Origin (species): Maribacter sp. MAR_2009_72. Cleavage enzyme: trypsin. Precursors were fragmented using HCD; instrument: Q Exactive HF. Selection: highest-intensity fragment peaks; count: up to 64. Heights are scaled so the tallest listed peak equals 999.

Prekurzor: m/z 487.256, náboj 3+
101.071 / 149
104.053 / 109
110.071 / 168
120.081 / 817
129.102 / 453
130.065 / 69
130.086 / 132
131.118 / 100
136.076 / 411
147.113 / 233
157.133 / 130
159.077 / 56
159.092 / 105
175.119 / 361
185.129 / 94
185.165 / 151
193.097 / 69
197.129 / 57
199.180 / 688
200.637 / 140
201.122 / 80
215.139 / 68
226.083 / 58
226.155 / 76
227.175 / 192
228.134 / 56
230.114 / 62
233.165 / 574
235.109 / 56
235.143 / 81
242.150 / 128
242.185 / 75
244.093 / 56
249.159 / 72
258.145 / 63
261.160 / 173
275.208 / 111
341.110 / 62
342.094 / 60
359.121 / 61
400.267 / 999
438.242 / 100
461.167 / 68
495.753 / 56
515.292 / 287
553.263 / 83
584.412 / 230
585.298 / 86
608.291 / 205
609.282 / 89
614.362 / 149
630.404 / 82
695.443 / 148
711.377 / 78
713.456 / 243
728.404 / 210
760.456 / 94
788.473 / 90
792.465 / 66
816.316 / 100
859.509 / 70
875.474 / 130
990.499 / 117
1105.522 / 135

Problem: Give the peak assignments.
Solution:
175.119 y1 +R
400.267 y3 +PK
200.637 y3++
515.292 y4 +D
614.362 y5 +V
728.404 y6 +N
875.474 y7 +F
438.242 y7++
990.499 y8 +D
495.753 y8++
1105.522 y9 +N[Deamidated]
553.263 y9++
227.175 b2 +IL
711.377 y6-NH3
608.291 y10-H2O++
199.180 a2
226.155 internal PK
242.150 internal LQ
244.093 internal QN[Deamidated]
359.121 internal QN[Deamidated]D
101.071 Imm-Q
120.081 Imm-F

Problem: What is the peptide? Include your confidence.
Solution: ILQN[Deamidated]DFNVDPKR
ID confidence: 98%
Also possible: none in contention